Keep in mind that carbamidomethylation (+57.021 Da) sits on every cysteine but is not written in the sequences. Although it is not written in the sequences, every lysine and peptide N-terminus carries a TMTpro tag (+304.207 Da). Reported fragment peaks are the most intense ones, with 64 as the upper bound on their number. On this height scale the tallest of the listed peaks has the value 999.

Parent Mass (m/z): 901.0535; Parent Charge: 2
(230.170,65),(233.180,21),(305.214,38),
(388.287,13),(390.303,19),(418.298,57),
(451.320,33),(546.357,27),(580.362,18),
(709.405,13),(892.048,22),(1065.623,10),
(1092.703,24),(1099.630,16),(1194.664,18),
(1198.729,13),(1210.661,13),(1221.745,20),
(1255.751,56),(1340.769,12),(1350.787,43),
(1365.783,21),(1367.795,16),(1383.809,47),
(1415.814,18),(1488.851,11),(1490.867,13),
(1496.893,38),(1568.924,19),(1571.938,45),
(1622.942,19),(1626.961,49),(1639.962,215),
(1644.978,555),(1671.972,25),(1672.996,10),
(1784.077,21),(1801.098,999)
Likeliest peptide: LQGGKEEK, near certain, 99%
Intensity explained: 53%
Cleavages seen: 6 of 7
Neutral mass: 1800.092 Da
Order not shown by the fragments: G4-K5
Annotation: y1 451.320; y2 580.362; y3 709.405; y5 1198.729; y6 1255.751; y7 1383.809; b1 418.298; b2 546.357; b5 1092.703; b6 1221.745; b7 1350.787; a1 390.303; p-H2O²⁺ 892.048; p 1801.098; whole tag 305.214

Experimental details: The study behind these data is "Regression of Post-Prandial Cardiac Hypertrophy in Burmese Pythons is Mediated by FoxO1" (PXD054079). The sample is from Python bivittatus. The sample: material: heart ventricle tissue; mixed: pooled feeding timepoints (TMT multiplex). Cleaved with trypsin. Measurements were performed with Q Exactive HF-X as the instrument. Charge deconvolution was applied to those fragments whose charge was readable.